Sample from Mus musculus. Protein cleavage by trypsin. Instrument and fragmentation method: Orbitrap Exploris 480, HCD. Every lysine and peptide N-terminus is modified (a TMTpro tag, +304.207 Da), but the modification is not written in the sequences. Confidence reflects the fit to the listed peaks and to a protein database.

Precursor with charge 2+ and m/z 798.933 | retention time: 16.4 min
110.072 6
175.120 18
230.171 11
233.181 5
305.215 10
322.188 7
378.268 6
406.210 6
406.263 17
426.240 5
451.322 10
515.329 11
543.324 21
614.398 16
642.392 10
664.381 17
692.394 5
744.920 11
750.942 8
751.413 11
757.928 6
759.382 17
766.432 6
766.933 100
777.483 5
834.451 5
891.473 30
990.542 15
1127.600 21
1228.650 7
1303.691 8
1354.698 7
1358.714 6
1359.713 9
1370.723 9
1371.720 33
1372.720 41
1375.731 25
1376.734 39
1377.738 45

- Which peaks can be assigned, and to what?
  110.072: H immonium; 175.120: y1; 305.215: intact tag; 322.188: y2; 378.268: a1; 406.210: y3-NH3; 406.263: b1; 515.329: a2; 543.324: b2; 614.398: a3; 642.392: b3; 664.381: y5; 751.413: y6; 766.933: precursor-CH4SO^2+; 834.451: y7-CH4SO; 891.473: y8-CH4SO; 990.542: y9-CH4SO; 1127.600: y10-CH4SO

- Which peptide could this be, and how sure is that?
  THVGM[Oxidation]SIQTFR
Certainty: 0.99